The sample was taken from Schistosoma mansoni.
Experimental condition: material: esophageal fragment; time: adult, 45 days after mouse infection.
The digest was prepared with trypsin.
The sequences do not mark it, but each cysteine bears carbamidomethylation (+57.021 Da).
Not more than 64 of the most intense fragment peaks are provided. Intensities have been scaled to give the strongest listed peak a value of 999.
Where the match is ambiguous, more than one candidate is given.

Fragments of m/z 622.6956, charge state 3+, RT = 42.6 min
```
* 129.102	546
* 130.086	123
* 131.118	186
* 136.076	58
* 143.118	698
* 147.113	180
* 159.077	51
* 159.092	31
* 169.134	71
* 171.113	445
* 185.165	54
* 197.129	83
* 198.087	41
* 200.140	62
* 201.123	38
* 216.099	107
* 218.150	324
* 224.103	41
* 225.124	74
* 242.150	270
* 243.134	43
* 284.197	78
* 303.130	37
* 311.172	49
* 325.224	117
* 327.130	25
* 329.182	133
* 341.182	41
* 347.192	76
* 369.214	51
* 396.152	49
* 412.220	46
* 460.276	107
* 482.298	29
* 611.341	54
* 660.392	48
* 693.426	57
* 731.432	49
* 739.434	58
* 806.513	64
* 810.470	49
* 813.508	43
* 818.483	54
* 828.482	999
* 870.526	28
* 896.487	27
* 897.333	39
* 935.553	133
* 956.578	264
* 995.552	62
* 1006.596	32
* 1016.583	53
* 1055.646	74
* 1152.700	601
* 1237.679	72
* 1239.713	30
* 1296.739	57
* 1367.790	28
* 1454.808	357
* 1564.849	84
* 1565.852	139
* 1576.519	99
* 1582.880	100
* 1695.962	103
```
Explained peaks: 147.11 (y1); 218.15 (y2); 347.19 (y3); 460.28 (y4); 660.39 (y6); 731.43 (y7); 828.48 (y8); 956.58 (y9); 1055.65 (y10); 1152.70 (y11); 1367.79 (y14); 1582.88 (y16); 1695.96 (y17); 171.11 (b2); 284.20 (b3); 129.10 (y1-H2O); 130.09 (y1-NH3); 200.14 (y2-H2O); 201.12 (y2-NH3); 329.18 (y3-H2O); 810.47 (y8-H2O); 1565.85 (y16-NH3); 143.12 (a2); 159.08 (int SA); 169.13 (int PV-CO); 197.13 (int PV); 198.09 (int QS-H2O); 216.10 (int QS); 225.12 (int LE-H2O); 242.15 (int LQ); 243.13 (int LE); 303.13 (int SAGS); 325.22 (int PVK); 341.18 (int GSPV); 369.21 (int PATV); 482.30 (int PATVL); 611.34 (int PATVLE)
Putative IDs:
1. AVLQSAGSPVKPATVLEAK, 99%
Modified residues: none; Chemical formula: C83H144N22O26; Calculated monoisotopic mass: 1865.0622 Da; Mass error: +1.5 ppm; Explained intensity: 77%; Backbone bonds with an ion: 13 of 18; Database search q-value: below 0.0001; Neutral mass: 1865.065 Da